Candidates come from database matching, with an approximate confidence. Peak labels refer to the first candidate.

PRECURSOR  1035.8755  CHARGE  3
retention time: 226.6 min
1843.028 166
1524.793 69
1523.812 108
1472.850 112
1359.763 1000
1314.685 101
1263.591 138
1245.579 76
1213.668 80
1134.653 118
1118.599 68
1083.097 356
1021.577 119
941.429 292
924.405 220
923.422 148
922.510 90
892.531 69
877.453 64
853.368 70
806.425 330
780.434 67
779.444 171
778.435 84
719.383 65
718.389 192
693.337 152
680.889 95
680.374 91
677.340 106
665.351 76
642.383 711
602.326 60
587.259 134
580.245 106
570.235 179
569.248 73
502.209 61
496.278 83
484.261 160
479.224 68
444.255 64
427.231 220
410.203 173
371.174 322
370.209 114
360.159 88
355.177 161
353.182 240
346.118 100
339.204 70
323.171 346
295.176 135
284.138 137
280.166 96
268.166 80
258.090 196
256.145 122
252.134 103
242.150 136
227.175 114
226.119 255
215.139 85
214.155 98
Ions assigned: [(1359.763, "y12+"), (642.383, "y6+"), (1083.097, "y20++"), (323.171, "APGP internal"), (371.174, "PC[+57.0215]L internal"), (941.429, "b8+"), (226.119, "PQ internal"), (353.182, "b3-NH3+"), (427.231, "b4+"), (924.405, "b8-NH3+"), (258.090, "C[+57.0215]P internal"), (718.389, "PQLELH internal"), (570.235, "b5-NH3+"), (410.203, "b4-NH3+"), (779.444, "y7+"), (1843.028, "y16+"), (355.177, "PWA internal"), (484.261, "PC[+57.0215]LL internal"), (923.422, "b8-H2O+"), (1263.591, "b12+"), (284.138, "PW internal"), (242.150, "b2+"), (587.259, "b5+"), (256.145, "PW-CO internal"), (1021.577, "y9+"), (1134.653, "y10+"), (370.209, "b3+"), (227.175, "LL internal"), (1472.850, "y13+"), (252.134, "PGP internal"), (346.118, "QGC[+57.0215] internal"), (214.155, "a2+"), (496.278, "PGLLD internal"), (268.166, "PGL internal"), (1245.579, "b12-H2O+"), (569.248, "b5-H2O+"), (339.204, "LPQ internal"), (853.368, "b7-NH3+"), (892.531, "y8+"), (1118.599, "y21++")]
Best candidate: QLQGC[+57.0215]PWAPGPAPC[+57.0215]LLPQLELHPGLLDK
Confidence in the match: very high, 99%
Not ruled out: none
Modified residues: carbamidomethylation on C5 and carbamidomethylation on C14
Chemical formula: C141H221N37O38S2
Monoisotopic mass: 3104.5940 Da
Precursor mass error: +3.4 ppm
Cleavages seen: 14 of 27
From protein: E3 ubiquitin-protein ligase TRIM56 (TRIM56, Q9BRZ2)
Organism: Homo sapiens
Residues whose order the peaks leave open: Q1-L2, P6-W7, P9-A12, P13-L15, P17-Q18, P23-K28

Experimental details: Sample source (organism): Homo sapiens. The sample: material: cell line; strain: OVCAR5. Enzyme: trypsin. The technique used to fragment the peptides was HCD.